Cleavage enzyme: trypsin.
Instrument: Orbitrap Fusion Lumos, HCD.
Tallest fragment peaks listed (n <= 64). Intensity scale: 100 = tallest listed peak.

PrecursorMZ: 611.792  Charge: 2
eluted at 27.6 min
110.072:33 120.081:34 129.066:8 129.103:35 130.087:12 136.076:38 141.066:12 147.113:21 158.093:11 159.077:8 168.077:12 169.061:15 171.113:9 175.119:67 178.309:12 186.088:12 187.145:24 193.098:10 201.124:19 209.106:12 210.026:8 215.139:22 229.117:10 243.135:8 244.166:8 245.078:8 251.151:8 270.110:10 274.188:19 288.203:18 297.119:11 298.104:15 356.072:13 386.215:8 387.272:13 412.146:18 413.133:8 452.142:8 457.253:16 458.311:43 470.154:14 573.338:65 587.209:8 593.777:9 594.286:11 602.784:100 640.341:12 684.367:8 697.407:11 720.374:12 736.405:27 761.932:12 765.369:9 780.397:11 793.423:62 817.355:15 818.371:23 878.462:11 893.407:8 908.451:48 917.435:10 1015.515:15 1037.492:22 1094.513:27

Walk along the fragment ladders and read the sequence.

Precursor (2+) at m/z 611.792: neutral mass 1221.569 Da.

y ions: C-terminus first, starting mass water plus a proton (19.018):
y1 175.119: +156.101 = R
y2 274.188: +99.069 = V
y3 387.272: +113.084 = L/I
y4 458.311: +71.039 = A
y5 573.338: +115.027 = D
y6 736.405: +163.067 = Y
y7 793.423: +57.018 = G
y8 908.451: +115.028 = D
y9 1037.492: +129.041 = E
y10 1094.513: +57.021 = G
Delta mass, final y ion to intact peptide (MH+): 128.06 = Q

The matched sequence, QGEDGYDALVR, has a theoretical mass of 1221.563 Da. The steps do not tell L from I, so the letters chosen there are not shown by the ladders.

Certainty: 99%
Assigned peaks:
immonium Y 136.076
a2 158.093
b2-H2O 168.077
b2-NH3 169.061
y1 175.119
b2 186.088
int(ED) 245.078
y2 274.188
b3-H2O 297.119
b3-NH3 298.104
y3 387.272
b4-H2O 412.146
b4-NH3 413.133
y4 458.311
b5-NH3 470.154
y5 573.338
precursor-H2O²⁺ 602.784
y6 736.405
y7 793.423
y8 908.451
y9 1037.492
y10 1094.513